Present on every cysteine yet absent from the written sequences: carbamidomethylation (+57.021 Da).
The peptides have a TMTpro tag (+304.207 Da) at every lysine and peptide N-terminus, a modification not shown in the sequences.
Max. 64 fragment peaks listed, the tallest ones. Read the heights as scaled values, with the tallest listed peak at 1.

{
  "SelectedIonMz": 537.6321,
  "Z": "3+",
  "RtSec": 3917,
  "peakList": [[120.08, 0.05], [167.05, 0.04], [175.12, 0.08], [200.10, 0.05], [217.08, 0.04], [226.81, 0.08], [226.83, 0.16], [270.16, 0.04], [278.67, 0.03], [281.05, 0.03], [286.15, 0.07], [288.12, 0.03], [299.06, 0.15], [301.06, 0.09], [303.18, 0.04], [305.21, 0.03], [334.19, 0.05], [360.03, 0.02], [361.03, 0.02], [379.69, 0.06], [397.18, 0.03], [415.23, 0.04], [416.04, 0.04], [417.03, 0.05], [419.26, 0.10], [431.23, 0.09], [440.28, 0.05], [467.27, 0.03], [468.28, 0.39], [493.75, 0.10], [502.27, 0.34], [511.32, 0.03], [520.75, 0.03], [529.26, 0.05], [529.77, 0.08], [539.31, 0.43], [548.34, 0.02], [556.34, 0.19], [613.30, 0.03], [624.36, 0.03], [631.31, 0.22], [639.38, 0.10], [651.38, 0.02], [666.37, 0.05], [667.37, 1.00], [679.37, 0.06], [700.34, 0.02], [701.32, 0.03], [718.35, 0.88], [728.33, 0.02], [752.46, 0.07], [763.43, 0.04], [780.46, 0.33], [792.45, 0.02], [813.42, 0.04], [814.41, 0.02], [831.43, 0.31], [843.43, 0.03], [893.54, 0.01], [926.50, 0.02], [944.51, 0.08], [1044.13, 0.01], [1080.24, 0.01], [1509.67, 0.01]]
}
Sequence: YAQLLSEAQQR
Estimated probability: 99%
Other possibilities: none found
Error: -0.2 ppm | Share of listed intensity explained: 72% | Precursor neutral mass: 1609.874 Da | Order taken from the database: none
Assigned peaks: 667.37 -> b3, 718.35 -> y6, 539.31 -> b2, 468.28 -> b1, 502.27 -> y4, 780.46 -> b4, 831.43 -> y7, 631.31 -> y5, 639.38 -> a3, 431.23 -> y3, 175.12 -> y1, 944.51 -> y8, 752.46 -> a4, 286.15 -> y2-NH3, 440.28 -> a1, 200.10 -> int. AQ, 303.18 -> y2, 813.42 -> y7-H2O, 217.08 -> int. SE, 763.43 -> b4-NH3, 701.32 -> y6-NH3, 511.32 -> a2, 288.12 -> int. SEA, 305.21 -> tag ion, 613.30 -> y5-H2O, 700.34 -> y6-H2O, 926.50 -> y8-H2O, 814.41 -> y7-NH3, 893.54 -> b5

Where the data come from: The sample was digested using trypsin. Acquisition was done on Orbitrap Fusion Lumos.